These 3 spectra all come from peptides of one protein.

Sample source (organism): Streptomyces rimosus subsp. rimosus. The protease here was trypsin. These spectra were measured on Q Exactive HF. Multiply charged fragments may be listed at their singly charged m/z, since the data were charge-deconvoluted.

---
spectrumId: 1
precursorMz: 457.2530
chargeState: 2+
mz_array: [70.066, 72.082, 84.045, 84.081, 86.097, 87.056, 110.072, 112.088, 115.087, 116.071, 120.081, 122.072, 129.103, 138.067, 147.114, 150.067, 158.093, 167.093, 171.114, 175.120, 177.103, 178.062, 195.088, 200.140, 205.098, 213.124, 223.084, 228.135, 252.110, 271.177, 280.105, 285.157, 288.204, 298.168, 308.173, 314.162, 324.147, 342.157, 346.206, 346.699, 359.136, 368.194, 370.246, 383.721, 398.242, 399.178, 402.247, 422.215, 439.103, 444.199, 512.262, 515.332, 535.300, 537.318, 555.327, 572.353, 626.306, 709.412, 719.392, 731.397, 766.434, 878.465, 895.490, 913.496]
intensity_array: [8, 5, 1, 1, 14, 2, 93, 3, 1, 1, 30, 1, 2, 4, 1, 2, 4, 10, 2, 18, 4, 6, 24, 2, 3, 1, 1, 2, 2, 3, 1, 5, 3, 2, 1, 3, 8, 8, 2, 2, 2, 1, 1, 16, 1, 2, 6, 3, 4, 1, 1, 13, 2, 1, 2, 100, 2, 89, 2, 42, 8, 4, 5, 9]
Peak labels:
175.120,y1 +R
288.204,y2 +I
402.247,y3 +N
515.332,y4 +L
572.353,y5 +G
709.412,y6 +H
766.434,y7 +G
383.721,y7++
205.098,b2 +FG
342.157,b3 +H
399.178,b4 +G
512.262,b5 +L
626.306,b6 +N
158.093,y1-NH3
271.177,y2-NH3
555.327,y5-NH3
346.699,y6-NH3++
324.147,b3-H2O
177.103,a2
314.162,a3
913.496,parent
167.093,int. GH-CO
171.114,int. GL
195.088,int. GH
200.140,int. LN-CO
228.135,int. LN
252.110,int. GHG
285.157,int. GLN
308.173,int. HGL
398.242,int. GLNI
422.215,int. HGLN
86.097,immonium L/I
87.056,immonium N
110.072,immonium H
112.088,immonium R-NH3
120.081,immonium F
Candidates, best first:
#1 FGHGLNIR, 0.99

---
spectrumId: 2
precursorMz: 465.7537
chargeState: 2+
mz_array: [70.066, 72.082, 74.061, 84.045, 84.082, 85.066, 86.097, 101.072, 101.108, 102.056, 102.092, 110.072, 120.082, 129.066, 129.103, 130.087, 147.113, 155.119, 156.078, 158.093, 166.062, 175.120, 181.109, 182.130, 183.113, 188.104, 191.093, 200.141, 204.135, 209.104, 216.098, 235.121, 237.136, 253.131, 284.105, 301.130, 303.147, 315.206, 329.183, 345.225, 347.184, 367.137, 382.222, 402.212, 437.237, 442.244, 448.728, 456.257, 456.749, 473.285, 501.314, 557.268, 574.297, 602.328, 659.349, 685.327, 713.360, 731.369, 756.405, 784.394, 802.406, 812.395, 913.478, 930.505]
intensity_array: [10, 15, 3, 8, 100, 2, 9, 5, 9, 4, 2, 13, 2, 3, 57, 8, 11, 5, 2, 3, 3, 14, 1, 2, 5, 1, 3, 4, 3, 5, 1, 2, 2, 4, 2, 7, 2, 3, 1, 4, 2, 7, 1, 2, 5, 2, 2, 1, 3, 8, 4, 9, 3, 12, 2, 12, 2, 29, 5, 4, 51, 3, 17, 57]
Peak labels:
175.120,y1 +R
345.225,y3 +GL
473.285,y4 +Q
602.328,y5 +E
731.369,y6 +E
802.406,y7 +A
200.141,b2 +KA
329.183,b3 +E
158.093,y1-NH3
456.257,y4-NH3
713.360,y6-H2O
784.394,y7-H2O
182.130,b2-H2O
183.113,b2-NH3
101.108,a1
456.749,parent-H2O++
930.505,parent
84.045,immonium E-H2O
84.082,immonium K-NH3
86.097,immonium L/I
101.072,immonium Q
102.056,immonium E
Candidates, best first:
#1 KAEEQGLR, 0.99

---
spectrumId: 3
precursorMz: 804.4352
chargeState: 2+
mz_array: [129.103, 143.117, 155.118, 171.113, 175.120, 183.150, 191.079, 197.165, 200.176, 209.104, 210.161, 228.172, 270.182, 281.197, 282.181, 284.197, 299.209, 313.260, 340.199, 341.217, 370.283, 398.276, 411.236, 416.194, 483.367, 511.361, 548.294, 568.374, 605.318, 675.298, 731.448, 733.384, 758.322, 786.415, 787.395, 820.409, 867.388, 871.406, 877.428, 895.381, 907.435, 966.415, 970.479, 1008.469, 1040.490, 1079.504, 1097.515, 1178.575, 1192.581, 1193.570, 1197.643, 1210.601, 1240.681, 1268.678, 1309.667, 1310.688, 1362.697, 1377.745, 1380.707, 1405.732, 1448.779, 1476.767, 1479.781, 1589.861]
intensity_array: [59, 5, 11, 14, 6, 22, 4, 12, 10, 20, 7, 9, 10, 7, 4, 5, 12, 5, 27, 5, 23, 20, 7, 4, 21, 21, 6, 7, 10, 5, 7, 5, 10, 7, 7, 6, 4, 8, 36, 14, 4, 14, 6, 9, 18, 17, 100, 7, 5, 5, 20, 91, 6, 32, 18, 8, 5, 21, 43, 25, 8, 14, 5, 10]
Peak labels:
340.199,y3 +HAL
411.236,y4 +A
548.294,y5 +H
605.318,y6 +G
733.384,y7 +Q
820.409,y8 +S
877.428,y9 +G
1040.490,y10 +Y
1097.515,y11 +G
1210.601,y12 +L
1309.667,y13 +V
1380.707,y14 +A
1479.781,y15 +V
228.172,b2 +KV
299.209,b3 +A
398.276,b4 +V
511.361,b5 +L
731.448,b7 +GY
1197.643,b12
1268.678,b13 +A
1405.732,b14 +H
1476.767,b15 +A
1079.504,y11-H2O
1192.581,y12-H2O
1193.570,y12-NH3
1362.697,y14-H2O
210.161,b2-H2O
281.197,b3-H2O
282.181,b3-NH3
200.176,a2
370.283,a4
483.367,a5
1240.681,a13
1377.745,a14
1448.779,a15
143.117,int. VA-CO
171.113,int. VA
209.104,int. HA
270.182,int. VAV
284.197,int. AVL
341.217,int. AVLG
Candidates, best first:
#1 KVAVLGYGSQGHAHAL, 0.99

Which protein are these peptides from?
Ketol-acid reductoisomerase (NADP(+)) (ilvC, A0ABY3YYL1).

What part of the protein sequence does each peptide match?
KVAVLGYGSQGHAHAL (19-34), KAEEQGLR (56-63), FGHGLNIR (106-113).

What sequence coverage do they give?
The peptides include 32 of the 332 residues of the protein (10%).